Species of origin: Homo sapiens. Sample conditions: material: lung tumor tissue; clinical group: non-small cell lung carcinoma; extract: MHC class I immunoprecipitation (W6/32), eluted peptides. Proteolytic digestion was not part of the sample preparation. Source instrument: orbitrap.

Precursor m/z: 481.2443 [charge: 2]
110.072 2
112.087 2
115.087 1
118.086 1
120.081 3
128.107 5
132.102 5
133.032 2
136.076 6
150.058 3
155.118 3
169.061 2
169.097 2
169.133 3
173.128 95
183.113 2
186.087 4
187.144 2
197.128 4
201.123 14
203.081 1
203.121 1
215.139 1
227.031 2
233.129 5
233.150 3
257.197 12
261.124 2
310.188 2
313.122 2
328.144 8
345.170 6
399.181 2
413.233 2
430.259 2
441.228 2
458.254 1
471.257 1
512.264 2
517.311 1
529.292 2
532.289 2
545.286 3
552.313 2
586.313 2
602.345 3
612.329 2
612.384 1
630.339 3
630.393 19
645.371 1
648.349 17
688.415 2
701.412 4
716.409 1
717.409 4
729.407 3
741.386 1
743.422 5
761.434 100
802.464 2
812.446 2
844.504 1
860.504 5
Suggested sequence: GQAPVVPYM
P(correct): 90%
Mods: none; Formula: C44H68N10O12S; Theoretical neutral mass: 960.4739 Da; Error: +0.2 ppm; Intensity explained: 4%; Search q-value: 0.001; Source protein: Kelch domain-containing protein 3 (KLHDC3, Q9BQ90); Location: 68-76; Species: Homo sapiens; Observed mass: 960.474 Da
Peak identities: y1 = 150.058 | y2 = 313.122 | b2 = 186.087 | b6 = 552.313 | b2-NH3 = 169.061 | Imm-Y = 136.076